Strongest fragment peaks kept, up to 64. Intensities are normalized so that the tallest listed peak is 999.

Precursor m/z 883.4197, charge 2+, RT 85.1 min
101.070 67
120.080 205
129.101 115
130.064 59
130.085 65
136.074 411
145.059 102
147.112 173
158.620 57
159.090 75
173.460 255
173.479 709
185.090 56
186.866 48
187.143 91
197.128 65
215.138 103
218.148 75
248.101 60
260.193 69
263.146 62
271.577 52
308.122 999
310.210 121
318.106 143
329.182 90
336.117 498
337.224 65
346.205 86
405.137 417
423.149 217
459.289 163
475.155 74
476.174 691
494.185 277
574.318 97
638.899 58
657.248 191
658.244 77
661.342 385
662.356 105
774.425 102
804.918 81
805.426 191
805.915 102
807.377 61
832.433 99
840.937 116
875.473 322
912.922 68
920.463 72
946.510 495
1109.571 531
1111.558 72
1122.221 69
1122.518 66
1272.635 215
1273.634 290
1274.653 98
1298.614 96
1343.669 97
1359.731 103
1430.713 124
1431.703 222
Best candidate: (+57.02)-DYSAYYATISDLQAK, 0.65; alternatively D(+57.02)YSAYYATISDLQAK, 0.05
Assignments under the best match: Q immonium at 101.070, y1-H2O at 129.101, y1-NH3 at 130.085, Y immonium at 136.074, a1 at 145.059, y1 at 147.112, int TI-CO at 187.143, int TI-H2O at 197.128, int TI at 215.138, y2 at 218.148, a2 at 308.122, b2-H2O at 318.106, y3-NH3 at 329.182, b2 at 336.117, y3 at 346.205, b3-H2O at 405.137, b3 at 423.149, y4 at 459.289, b4-H2O at 476.174, b4 at 494.185, y5 at 574.318, b5 at 657.248, y6 at 661.342, y7 at 774.425, y8 at 875.473, y9 at 946.510, y10 at 1109.571, y11 at 1272.635, y11 iso1 at 1273.634, y12 at 1343.669, y13 at 1430.713

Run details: Organism of origin: Labeo rohita. Conditions of this sample: material: intestine tissue; treatment: vehicle (PBS injection); time: 48 hours post infection. Digestion was done with trypsin. MS instrument: Orbitrap Fusion | fragmentation: HCD.